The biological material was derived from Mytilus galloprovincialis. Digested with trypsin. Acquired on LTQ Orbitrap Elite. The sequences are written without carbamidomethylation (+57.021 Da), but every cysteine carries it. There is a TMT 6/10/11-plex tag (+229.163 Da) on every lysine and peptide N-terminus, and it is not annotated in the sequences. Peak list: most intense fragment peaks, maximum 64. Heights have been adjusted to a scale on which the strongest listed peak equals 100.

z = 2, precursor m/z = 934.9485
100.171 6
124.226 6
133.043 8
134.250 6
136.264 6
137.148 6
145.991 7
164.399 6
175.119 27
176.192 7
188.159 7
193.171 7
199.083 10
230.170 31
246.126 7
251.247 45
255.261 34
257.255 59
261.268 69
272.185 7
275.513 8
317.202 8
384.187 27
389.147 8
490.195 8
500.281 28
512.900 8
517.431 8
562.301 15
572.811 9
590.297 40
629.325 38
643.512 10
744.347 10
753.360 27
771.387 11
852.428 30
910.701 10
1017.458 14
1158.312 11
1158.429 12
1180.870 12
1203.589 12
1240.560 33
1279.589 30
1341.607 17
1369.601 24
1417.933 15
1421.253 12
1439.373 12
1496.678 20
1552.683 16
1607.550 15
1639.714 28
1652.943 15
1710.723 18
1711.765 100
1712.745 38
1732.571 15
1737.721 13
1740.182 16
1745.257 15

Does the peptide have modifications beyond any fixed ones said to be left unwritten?
None.

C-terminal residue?
Arginine, written R.

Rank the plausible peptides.
SGSEYVCIDEVPER (99%)

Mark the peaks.
imm C(cam) 133.043, y1 175.119, whole tag 230.170, b1 317.202, y3-NH3 384.187, int. CID 389.147, y4 500.281, a4 562.301, b4 590.297, y5 629.325, y6 744.347, b5 753.360, b6 852.428, y8 1017.458, b9 1240.560, y10 1279.589, a10 1341.607, b10 1369.601, y13 1552.683

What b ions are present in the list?
b1, b4, b5, b6, b9 and b10.